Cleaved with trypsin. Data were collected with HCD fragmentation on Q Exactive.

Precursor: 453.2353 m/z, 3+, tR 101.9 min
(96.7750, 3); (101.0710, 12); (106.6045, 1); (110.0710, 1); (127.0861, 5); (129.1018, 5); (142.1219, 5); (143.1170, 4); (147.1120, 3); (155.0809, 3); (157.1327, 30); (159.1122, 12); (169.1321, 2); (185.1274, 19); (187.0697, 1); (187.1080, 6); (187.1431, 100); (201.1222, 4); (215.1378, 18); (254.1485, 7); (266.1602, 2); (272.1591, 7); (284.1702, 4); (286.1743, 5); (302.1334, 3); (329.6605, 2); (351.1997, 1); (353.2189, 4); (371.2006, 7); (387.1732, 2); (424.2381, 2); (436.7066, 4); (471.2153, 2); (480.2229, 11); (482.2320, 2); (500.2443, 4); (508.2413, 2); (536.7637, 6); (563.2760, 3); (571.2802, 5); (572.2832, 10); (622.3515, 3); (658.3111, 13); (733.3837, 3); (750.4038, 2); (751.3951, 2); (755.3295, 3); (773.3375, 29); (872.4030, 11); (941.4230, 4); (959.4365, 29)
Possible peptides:
1. TIALSVDSAESHK (prob. 99%)
PTMs: none | Elemental formula: C57H96N16O22 | Mass error: -3.3 ppm | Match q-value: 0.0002 | Measured neutral mass: 1356.684 Da
Assigned peaks:
(96.7750, 3) "n/a"; (101.0710, 12) "n/a"; (106.6045, 1) "n/a"; (110.0710, 1) "H immonium"; (127.0861, 5) "n/a"; (129.1018, 5) "y1-H2O"; (142.1219, 5) "n/a"; (143.1170, 4) "n/a"; (147.1120, 3) "y1"; (155.0809, 3) "n/a"; (157.1327, 30) "IA-CO internal"; (159.1122, 12) "SV-CO internal"; (169.1321, 2) "n/a"; (185.1274, 19) "IA internal"; (187.0697, 1) "n/a"; (187.1080, 6) "SV internal"; (187.1431, 100) "a2"; (201.1222, 4) "LS internal"; (215.1378, 18) "b2"; (254.1485, 7) "ALS-H2O internal"; (266.1602, 2) "y2-H2O"; (272.1591, 7) "ALS internal"; (284.1702, 4) "y2"; (286.1743, 5) "b3"; (302.1334, 3) "SVD internal"; (329.6605, 2) "y6++"; (351.1997, 1) "n/a"; (353.2189, 4) "n/a"; (371.2006, 7) "y3"; (387.1732, 2) "y7++"; (424.2381, 2) "n/a"; (436.7066, 4) "y8++"; (471.2153, 2) "y9-H2O++"; (480.2229, 11) "y9++"; (482.2320, 2) "y4-H2O"; (500.2443, 4) "y4"; (508.2413, 2) "n/a"; (536.7637, 6) "y10++"; (563.2760, 3) "y11-H2O++"; (571.2802, 5) "y5"; (572.2832, 10) "y11++"; (622.3515, 3) "n/a"; (658.3111, 13) "y6"; (733.3837, 3) "n/a"; (750.4038, 2) "n/a"; (751.3951, 2) "n/a"; (755.3295, 3) "y7-H2O"; (773.3375, 29) "y7"; (872.4030, 11) "y8"; (941.4230, 4) "y9-H2O"; (959.4365, 29) "y9"